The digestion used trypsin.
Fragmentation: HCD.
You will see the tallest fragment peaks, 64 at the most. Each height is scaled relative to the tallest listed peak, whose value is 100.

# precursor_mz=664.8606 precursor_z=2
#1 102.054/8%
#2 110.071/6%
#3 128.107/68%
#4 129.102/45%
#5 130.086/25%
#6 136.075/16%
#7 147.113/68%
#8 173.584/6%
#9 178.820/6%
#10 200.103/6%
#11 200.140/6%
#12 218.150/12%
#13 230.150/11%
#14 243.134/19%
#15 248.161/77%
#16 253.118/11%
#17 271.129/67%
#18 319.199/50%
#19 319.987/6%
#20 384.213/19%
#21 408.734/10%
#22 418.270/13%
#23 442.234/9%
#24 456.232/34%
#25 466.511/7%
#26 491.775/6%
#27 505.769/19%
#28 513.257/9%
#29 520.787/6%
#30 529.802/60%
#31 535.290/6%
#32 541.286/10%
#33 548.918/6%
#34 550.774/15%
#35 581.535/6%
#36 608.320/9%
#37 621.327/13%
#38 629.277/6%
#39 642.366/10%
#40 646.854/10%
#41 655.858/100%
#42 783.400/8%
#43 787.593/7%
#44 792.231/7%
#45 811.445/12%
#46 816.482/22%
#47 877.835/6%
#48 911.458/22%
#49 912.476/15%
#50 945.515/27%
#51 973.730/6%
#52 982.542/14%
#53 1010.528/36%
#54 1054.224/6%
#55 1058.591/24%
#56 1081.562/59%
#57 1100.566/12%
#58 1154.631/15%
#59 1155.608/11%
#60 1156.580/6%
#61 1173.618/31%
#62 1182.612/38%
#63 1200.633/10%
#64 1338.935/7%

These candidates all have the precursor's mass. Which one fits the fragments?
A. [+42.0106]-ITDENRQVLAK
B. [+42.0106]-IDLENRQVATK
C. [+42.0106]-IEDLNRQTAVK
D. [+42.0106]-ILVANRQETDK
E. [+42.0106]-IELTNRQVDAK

Selected: B, [+42.0106]-IDLENRQVATK. Matched b and y ions: 4 for A, 20 for B, 10 for C, 3 for D and 4 for E.

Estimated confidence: almost certain, 99%
Peak annotations: E immonium 102.05; a1 128.11; y1-H2O 129.10; y1-NH3 130.09; y1 147.11; y2-H2O 230.15; a2 243.13; y2 248.16; b2-H2O 253.12; b2 271.13; y3 319.20; b3 384.21; y7^2+ 408.73; y4 418.27; b7^2+ 456.23; b8^2+ 505.77; b4 513.26; y9^2+ 529.80; b9^2+ 541.29; parent-H2O^2+ 655.86; b6 783.40; b7 911.46; y8 945.52; b8 1010.53; y9 1058.59; b9 1081.56; y10-H2O 1155.61; y10 1173.62; b10 1182.61